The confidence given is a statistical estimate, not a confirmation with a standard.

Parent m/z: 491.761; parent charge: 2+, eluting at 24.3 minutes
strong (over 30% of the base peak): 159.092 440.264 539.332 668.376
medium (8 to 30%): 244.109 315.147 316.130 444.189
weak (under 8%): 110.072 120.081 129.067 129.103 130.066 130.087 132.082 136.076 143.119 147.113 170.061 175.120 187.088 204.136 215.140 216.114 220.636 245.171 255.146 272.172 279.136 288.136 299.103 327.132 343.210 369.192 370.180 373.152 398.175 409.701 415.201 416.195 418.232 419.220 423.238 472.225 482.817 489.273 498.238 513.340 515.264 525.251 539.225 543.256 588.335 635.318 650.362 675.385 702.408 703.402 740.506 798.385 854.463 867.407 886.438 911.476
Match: AGWEVPAPR (high, 99%)
Mods: none; Formula: C45H67N13O12; Monoisotopic mass: 981.5032 Da; Matched intensity: 77%; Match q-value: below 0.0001; From protein: Aminotransferase (C3Y92_13280, A0A4P6HN30); Residues: 311-319; Observed mass: 981.507 Da; Order not shown by the fragments: none
Assigned peaks:
y1 +R: 175.120
y2 +P: 272.172
y3 +A: 343.210
y4 +P: 440.264
y4++: 220.636
y5 +V: 539.332
y6 +E: 668.376
y7 +W: 854.463
y8 +G: 911.476
b2 +AG: 129.067
b3 +W: 315.147
b4 +E: 444.189
b5 +V: 543.256
y2-NH3: 255.146
y4-NH3: 423.238
y6-H2O: 650.362
y7-NH3++: 419.220
b5-H2O: 525.251
a4: 416.195
a5: 515.264
int. GW-CO: 216.114
int. GW: 244.109
int. WE-CO: 288.136
int. WE: 316.130
int. GWE: 373.152
int. WEV: 415.201
imm W: 159.092

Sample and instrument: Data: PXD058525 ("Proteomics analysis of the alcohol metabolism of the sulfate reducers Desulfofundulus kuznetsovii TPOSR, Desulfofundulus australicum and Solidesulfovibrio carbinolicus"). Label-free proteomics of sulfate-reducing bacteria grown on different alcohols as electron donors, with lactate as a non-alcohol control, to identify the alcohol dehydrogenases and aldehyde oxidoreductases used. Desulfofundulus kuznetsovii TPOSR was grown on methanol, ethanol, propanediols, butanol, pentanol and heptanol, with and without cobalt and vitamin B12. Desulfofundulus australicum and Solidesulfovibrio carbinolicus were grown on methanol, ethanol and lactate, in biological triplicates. Sample conditions: material: cells; genotype: wild type; treatment: electron donor: methanol; dose: 20 mM; medium: sulfate basal medium with cobalt and vitamin B12; time: mid-exponential phase. Cleaved with trypsin. Spectra from Orbitrap Exploris 480, fragmentation method HCD.